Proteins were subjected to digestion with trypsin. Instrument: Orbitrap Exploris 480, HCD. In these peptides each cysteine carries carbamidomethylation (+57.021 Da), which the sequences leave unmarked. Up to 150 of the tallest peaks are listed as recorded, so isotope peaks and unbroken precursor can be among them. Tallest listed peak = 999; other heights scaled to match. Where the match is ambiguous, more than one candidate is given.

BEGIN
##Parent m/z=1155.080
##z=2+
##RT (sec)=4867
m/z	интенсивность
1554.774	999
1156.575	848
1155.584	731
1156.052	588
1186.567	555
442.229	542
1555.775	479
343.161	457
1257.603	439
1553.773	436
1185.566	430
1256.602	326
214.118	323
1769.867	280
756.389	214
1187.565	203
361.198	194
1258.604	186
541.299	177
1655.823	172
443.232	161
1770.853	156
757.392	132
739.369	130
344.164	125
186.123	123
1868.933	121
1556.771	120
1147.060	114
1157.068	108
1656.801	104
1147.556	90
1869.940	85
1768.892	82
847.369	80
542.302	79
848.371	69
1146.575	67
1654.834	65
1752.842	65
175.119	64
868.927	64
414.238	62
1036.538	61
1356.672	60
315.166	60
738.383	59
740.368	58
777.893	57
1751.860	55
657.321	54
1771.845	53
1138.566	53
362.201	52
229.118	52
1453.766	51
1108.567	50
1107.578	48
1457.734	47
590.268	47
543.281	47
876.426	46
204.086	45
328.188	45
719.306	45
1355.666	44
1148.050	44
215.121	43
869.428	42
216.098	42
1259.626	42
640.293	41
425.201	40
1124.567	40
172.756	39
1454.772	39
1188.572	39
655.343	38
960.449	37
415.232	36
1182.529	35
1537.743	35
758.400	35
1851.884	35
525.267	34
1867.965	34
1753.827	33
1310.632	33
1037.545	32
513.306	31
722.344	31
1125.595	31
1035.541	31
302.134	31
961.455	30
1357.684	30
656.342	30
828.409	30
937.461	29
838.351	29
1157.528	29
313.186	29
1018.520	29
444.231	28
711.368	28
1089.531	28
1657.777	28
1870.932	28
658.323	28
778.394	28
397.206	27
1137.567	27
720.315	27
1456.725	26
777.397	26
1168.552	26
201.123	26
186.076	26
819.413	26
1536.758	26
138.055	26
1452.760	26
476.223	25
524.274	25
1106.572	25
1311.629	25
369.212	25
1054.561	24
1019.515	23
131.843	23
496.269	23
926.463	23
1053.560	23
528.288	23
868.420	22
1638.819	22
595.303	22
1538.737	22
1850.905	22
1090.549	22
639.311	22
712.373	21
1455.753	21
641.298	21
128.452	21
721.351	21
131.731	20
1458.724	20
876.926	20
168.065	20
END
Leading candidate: NVEVVNTPTVAPQIQENDWR
Estimated confidence: near certain
Calculated monoisotopic mass: 2308.1448 Da
Backbone bonds with an ion: 17 of 19
Measured neutral mass: 2308.145 Da
Residues whose order the peaks leave open: N1-V2, P12-Q13
Identified fragments: [(175.119, "y1"), (186.123, "a2"), (201.123, "internal TV"), (214.118, "b2"), (215.121, "b2 13C"), (216.098, "internal NT"), (229.118, "internal VE"), (313.186, "internal VVN"), (315.166, "a3"), (328.188, "internal VEV"), (343.161, "b3"), (344.164, "b3 13C"), (361.198, "y2"), (362.201, "y2 13C"), (369.212, "internal PTVA"), (414.238, "a4"), (425.201, "b4-NH3"), (442.229, "b4"), (443.232, "b4 13C"), (444.231, "b4 13C2"), (476.223, "y3"), (513.306, "a5"), (524.274, "b5-NH3"), (541.299, "b5"), (542.302, "b5 13C"), (590.268, "y4"), (655.343, "b6"), (656.342, "b6 13C"), (719.306, "y5"), (720.315, "y5 13C"), (738.383, "b7-H2O"), (739.369, "b7-NH3"), (740.368, "b7-NH3 13C"), (756.389, "b7"), (757.392, "b7 13C"), (758.400, "b7 13C2"), (777.397, "y13 2+"), (819.413, "y14-NH3 2+"), (847.369, "y6"), (848.371, "y6 13C"), (876.426, "y15-NH3 2+"), (876.926, "y15-NH3 2+ 13C"), (937.461, "b9-NH3"), (960.449, "y7"), (961.455, "y7 13C"), (1035.541, "b10-H2O"), (1036.538, "b10-NH3"), (1037.545, "b10-NH3 13C"), (1053.560, "b10"), (1054.561, "b10 13C"), (1089.531, "y19-NH3 2+"), (1106.572, "b11-H2O"), (1107.578, "b11-NH3"), (1146.575, "p-NH3 2+"), (1168.552, "y9-NH3"), (1185.566, "y9"), (1186.567, "y9 13C"), (1187.565, "y9 13C2"), (1188.572, "y9 13C3"), (1256.602, "y10"), (1257.603, "y10 13C"), (1258.604, "y10 13C2"), (1355.666, "y11"), (1356.672, "y11 13C"), (1357.684, "y11 13C2"), (1456.725, "y12"), (1536.758, "y13-NH3"), (1553.773, "y13"), (1654.834, "y14"), (1751.860, "y15-NH3"), (1850.905, "y16-NH3")]